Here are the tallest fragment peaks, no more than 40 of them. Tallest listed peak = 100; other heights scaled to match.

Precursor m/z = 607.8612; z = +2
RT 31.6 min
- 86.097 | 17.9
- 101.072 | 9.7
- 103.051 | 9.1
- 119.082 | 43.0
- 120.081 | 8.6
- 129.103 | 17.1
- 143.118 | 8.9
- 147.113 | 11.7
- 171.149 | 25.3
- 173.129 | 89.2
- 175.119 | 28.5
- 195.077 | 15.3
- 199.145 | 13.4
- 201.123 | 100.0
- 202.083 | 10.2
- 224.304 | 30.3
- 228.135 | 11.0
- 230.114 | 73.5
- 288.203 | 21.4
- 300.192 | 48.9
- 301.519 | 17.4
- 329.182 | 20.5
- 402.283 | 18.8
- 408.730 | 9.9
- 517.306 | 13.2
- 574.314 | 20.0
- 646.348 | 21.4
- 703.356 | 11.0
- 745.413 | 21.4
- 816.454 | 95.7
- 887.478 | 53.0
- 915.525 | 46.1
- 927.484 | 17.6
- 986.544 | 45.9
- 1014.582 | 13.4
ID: TVVVAVEDRVK
Match confidence: 99%
Mods: none; Elemental formula: C53H95N15O17; Matched intensity: 54%; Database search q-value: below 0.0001; From protein: Small ribosomal subunit protein uS17 (rpsQ, A0ABY6ID45); Precursor neutral mass: 1213.708 Da
Matched peaks: y1-H2O (129.103) | y1 (147.113) | int(VV-CO) (171.149) | a2 (173.129) | int(VV) (199.145) | b2 (201.123) | b3 (300.192) | y3 (402.283) | y7++ (408.730) | y4 (517.306) | y5 (646.348) | y6 (745.413) | y7 (816.454) | y8 (915.525) | y9 (1014.582)

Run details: The biological source of the sample is Streptomyces peucetius subsp. caesius. Digestion protease: trypsin. Tandem mass spectra were obtained on Q Exactive HF by means of HCD fragmentation.